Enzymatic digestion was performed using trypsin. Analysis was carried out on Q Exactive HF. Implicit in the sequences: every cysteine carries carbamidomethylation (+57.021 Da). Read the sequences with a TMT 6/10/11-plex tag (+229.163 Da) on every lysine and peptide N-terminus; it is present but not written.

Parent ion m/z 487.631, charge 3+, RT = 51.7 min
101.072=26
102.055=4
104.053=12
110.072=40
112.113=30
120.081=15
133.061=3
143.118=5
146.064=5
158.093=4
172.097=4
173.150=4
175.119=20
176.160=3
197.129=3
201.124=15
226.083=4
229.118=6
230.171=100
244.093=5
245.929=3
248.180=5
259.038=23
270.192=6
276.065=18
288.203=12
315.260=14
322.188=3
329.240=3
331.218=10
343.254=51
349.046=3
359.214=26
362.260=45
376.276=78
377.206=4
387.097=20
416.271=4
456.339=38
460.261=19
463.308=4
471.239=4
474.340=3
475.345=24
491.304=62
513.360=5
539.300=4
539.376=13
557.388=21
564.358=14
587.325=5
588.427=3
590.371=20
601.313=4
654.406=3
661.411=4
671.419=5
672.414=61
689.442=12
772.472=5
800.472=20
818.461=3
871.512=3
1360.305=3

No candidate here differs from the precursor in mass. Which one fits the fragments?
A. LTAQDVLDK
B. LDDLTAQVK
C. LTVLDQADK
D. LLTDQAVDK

Candidate D: LLTDQAVDK. Ion matches (b and y): 3 for A, 3 for B, 3 for C and 10 for D.

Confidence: 0.99
Fragment ions:
  376.276 y1 +K
  491.304 y2 +D
  590.371 y3 +V
  661.411 y4 +A
  343.254 b1 +L
  456.339 b2 +L
  557.388 b3 +T
  672.414 b4 +D
  800.472 b5 +Q
  871.512 b6 +A
  539.376 b3-H2O
  654.406 b4-H2O
  315.260 a1
  101.072 imm Q
  230.171 intact tag